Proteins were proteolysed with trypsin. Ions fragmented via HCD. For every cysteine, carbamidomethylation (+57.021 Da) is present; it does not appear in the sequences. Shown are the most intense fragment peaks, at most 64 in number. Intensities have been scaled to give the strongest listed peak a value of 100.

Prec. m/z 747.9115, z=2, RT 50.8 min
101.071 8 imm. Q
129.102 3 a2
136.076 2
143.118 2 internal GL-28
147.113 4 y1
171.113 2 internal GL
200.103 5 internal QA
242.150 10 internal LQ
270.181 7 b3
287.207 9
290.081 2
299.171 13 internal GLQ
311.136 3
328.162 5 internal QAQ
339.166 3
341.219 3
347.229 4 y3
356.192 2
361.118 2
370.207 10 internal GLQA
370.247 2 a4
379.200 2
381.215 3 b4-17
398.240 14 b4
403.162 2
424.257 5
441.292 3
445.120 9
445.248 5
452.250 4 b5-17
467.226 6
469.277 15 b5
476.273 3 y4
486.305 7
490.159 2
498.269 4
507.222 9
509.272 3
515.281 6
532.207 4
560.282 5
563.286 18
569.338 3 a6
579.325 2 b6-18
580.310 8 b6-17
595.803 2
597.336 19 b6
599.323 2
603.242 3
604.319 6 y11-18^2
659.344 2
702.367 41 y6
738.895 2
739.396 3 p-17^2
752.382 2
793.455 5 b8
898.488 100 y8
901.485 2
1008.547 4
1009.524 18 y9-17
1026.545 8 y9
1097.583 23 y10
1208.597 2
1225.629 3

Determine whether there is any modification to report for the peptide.
Modifications to report: none.

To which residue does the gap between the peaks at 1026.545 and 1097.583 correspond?
Observed 71.038, residue mass 71.037, matched to alanine (A).

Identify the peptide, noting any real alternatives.
VGLQAQPVPEETVK (prob. 0.99)

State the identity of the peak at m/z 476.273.
Identity of m/z 476.273: y4 - the last 4 residues (ETVK), charge 1+.

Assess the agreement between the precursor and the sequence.
Referenced to the computed m/z of 747.9118, the error is -0.3 ppm.